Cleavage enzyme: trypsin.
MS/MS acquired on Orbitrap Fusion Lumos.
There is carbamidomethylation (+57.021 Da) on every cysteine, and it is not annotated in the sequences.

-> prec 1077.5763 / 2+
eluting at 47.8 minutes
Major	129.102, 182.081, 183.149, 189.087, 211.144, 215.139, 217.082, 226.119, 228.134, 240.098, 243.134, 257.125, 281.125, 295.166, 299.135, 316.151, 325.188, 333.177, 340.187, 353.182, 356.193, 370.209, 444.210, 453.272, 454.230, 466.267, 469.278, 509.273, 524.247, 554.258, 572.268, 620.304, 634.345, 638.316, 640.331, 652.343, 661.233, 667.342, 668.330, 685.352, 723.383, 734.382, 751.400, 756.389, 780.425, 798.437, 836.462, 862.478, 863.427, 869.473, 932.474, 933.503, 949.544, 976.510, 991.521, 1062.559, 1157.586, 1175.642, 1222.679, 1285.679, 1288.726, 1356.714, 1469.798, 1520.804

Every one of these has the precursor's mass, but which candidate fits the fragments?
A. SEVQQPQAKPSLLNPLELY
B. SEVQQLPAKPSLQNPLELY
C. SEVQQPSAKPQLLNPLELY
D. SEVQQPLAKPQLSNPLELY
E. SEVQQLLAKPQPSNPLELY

Choose E, SEVQQLLAKPQPSNPLELY.

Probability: 99%
Assigned peaks: 182.08 (y1) | 183.15 (PL-28 internal) | 189.09 (a2) | 211.14 (PL internal) | 215.14 (LE-28 internal) | 217.08 (b2) | 226.12 (PQ internal) | 228.13 (VQ internal) | 243.13 (LE internal) | 257.13 (QQ internal) | 281.13 (PSN-18 internal) | 295.17 (y2) | 299.14 (PSN internal) | 316.15 (b3) | 325.19 (NPL internal) | 340.19 (PLE internal) | 356.19 (VQQ internal) | 370.21 (QQL internal) | 444.21 (b4) | 453.27 (PLEL internal) | 454.23 (NPLE internal) | 469.28 (VQQL internal) | 509.27 (PSNPL internal) | 524.25 (PQPSN internal) | 554.26 (b5-18) | 572.27 (b5) | 634.35 (y5) | 638.32 (PSNPLE internal) | 667.34 (b6-18) | 668.33 (b6-17) | 685.35 (b6) | 780.43 (b7-18) | 798.44 (b7) | 869.47 (b8) | 932.47 (y8) | 1157.59 (y10) | 1222.68 (b11) | 1285.68 (y11) | 1356.71 (y12) | 1469.80 (y13) | 1520.80 (b14)